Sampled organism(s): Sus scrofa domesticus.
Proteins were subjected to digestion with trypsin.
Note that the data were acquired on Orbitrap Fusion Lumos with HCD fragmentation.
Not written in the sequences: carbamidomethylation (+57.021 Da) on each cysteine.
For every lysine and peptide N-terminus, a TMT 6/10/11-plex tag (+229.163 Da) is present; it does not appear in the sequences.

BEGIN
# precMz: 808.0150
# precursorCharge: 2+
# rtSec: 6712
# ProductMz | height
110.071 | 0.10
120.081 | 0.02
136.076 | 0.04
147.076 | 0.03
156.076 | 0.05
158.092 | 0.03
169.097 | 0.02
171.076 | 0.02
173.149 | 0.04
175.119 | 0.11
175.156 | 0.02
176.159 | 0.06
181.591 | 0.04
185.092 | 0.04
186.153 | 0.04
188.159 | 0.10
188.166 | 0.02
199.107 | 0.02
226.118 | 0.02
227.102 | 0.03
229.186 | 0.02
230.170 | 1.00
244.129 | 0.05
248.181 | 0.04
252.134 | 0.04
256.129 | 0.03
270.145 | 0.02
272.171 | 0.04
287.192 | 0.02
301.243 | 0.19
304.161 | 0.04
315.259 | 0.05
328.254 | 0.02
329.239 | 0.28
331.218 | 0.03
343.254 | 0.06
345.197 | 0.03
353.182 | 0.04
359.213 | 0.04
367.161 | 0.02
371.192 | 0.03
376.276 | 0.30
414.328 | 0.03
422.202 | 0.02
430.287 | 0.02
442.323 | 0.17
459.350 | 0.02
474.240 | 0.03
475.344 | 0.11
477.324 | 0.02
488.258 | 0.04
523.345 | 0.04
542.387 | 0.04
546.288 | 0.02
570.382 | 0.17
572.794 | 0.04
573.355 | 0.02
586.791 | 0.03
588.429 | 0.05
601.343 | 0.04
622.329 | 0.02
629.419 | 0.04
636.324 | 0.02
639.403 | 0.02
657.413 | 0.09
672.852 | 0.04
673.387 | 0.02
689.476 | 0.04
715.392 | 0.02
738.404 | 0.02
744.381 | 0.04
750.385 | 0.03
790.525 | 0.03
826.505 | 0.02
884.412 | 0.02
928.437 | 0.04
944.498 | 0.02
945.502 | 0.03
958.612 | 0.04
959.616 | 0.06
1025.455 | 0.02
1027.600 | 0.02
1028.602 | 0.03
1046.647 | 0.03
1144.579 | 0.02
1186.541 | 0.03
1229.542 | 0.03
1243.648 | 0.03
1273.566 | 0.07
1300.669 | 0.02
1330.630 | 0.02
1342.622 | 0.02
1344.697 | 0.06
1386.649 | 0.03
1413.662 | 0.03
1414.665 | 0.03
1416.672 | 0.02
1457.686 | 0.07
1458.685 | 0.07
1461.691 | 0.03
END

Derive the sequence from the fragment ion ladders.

Converting the precursor at m/z 808.0150 (2+) to neutral mass gives 1614.015 Da.

We read the y series from the C-terminus, starting from water plus a proton (19.018):
y1 376.276: +357.258 = K(+229.16)
y2 475.344: +99.068 = V
y3 588.429: +113.085 = L/I
y4 689.476: +101.047 = T
y5 790.525: +101.049 = T
y7 958.612: +168.087 = possibly A + P
End of the y ladder to MH+: 656.41 = residues left unassigned

From a start of one proton (1.007), the b ions read from the N-terminal end:
b1 329.239: +328.232 = V with the terminal +229.16
b2 442.323: +113.084 = L/I
b3 570.382: +128.059 = Q
b4 657.413: +87.031 = S
b ion 1027.600: +370.187 = residues left unassigned
Step from the last b ion to MH+ less water: 569.41 = residues left unassigned

These steps get as far as VLQS{168.087}TTLVK, leaving the gaps open. Any L could be I.

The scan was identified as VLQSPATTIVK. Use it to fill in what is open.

- PA: calculated 168.090, observed 168.087
Its calculated mass is 1614.012 Da, and the precursor gives 1614.015.

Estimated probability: 99%
Peak annotations:
230.170 → intact tag
252.134 → internal-PAT-H2O
256.129 → internal-SPA
270.145 → internal-PAT
301.243 → a1
329.239 → b1
371.192 → internal-PATT
376.276 → y1
414.328 → a2
442.323 → b2
475.344 → y2
542.387 → a3
570.382 → b3
588.429 → y3
629.419 → a4
639.403 → b4-H2O
657.413 → b4
689.476 → y4
790.525 → y5
958.612 → y7
1027.600 → b8
1028.602 → b8 13C